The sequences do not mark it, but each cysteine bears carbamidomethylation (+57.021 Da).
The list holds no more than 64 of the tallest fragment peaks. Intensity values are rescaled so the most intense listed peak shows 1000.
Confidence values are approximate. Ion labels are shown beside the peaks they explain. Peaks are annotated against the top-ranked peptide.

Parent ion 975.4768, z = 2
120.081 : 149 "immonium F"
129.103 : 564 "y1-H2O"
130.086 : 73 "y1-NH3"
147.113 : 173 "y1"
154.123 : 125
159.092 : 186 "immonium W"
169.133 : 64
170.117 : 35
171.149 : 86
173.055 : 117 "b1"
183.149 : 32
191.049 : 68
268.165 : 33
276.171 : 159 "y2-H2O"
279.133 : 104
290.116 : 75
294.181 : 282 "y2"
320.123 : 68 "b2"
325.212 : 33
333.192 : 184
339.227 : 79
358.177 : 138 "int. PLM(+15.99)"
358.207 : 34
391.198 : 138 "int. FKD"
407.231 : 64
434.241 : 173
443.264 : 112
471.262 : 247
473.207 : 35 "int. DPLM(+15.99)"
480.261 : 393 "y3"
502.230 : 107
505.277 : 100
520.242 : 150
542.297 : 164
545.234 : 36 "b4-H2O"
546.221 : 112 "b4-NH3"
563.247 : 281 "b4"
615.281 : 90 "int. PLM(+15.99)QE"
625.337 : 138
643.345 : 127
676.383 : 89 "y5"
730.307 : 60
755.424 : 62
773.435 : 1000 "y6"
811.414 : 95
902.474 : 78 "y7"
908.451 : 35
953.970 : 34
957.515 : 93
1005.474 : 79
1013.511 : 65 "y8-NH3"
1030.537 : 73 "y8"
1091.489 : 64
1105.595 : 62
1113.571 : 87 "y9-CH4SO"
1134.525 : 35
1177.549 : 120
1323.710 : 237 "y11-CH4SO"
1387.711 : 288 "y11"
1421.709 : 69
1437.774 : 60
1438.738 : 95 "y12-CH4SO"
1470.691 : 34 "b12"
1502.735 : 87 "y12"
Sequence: (+43.01)-EFKDPLM(+15.99)QEPPVWFK
Certainty: very likely, 90%
Formula: C92H132N20O25S
Backbone bonds with an ion: 11 of 14
From protein: Sigma intracellular receptor 2 (Tmem97, Q8VD00)
Organism: Mus musculus
Stretches of unproven order: P5-M7, P11-V12

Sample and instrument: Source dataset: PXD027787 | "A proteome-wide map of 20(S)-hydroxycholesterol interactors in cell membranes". The sample was obtained from Mus musculus. The sample: strain: NIH3T3; material: cell lysate; extract: biotinylated 20(S)-hydroxycholesterol probe pulldown. Protein digestion was performed with trypsin. Fragmentation mode: HCD.